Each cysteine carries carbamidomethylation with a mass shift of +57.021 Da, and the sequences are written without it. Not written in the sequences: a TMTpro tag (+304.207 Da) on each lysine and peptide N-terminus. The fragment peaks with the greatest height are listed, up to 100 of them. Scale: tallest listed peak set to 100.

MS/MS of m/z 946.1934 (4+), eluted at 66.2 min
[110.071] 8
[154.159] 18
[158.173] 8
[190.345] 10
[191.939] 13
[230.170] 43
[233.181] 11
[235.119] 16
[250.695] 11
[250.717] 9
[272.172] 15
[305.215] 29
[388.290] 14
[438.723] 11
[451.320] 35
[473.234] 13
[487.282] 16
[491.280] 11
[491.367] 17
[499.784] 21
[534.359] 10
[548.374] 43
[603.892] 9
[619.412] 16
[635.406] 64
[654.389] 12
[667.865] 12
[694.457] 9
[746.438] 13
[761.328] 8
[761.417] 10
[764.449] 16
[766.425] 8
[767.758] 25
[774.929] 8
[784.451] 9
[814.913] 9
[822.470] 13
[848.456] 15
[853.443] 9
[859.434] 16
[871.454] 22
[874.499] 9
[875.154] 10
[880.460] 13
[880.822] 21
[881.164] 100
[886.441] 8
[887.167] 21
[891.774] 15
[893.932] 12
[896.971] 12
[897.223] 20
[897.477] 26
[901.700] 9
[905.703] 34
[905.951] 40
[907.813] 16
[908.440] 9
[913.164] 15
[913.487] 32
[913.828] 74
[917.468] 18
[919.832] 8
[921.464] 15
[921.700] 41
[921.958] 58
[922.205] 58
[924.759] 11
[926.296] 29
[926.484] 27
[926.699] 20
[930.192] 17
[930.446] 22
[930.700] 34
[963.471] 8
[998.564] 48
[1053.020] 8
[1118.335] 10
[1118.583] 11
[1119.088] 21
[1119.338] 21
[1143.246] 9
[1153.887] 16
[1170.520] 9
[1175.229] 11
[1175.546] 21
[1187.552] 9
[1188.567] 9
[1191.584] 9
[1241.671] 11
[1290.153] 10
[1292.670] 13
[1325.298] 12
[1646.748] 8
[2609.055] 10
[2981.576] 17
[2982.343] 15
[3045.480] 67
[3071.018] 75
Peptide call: MTMEEEDKDS[+79.9663]EEEKDDSYM[+15.9949]K
Reliability: 0.75
Also possible: MT[+79.9663]MEEEDKDSEEEKDDSYM[+15.9949]K (0.15)
The peaks do not settle the modification site.
Protein match: Ubiquitin carboxyl-terminal hydrolase 16 (Usp16, Q99LG0)
Protein positions: 405-424
Protein's organism: Mus musculus
Neutral mass: 3780.744 Da
Marked peaks for the first candidate:
* 921.958 = precursor-98^4 iso1
* 922.205 = precursor-98^4 iso2
* 921.700 = precursor-98^4
* 451.320 = y(1)
* 930.700 = precursor-64^4 iso2
* 305.215 = intact tag
* 930.446 = precursor-64^4 iso1
* 930.192 = precursor-64^4
* 859.434 = b(9)^2
* 848.456 = y(4)
* 473.234 = y(5)-18^2
* 893.932 = b(10)-98^2
* 761.417 = y(3)
* 534.359 = y(2)-64
* 784.451 = y(4)-64
* 1170.520 = b(7)
* 963.471 = y(5)

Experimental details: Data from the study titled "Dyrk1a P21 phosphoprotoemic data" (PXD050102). The biological material was derived from Mus musculus. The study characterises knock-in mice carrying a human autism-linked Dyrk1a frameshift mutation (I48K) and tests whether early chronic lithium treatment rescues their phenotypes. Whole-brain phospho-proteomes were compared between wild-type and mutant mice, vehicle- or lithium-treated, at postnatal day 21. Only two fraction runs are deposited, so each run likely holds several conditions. Proteins were digested with trypsin. Instrument: Orbitrap Fusion (fragmentation by HCD).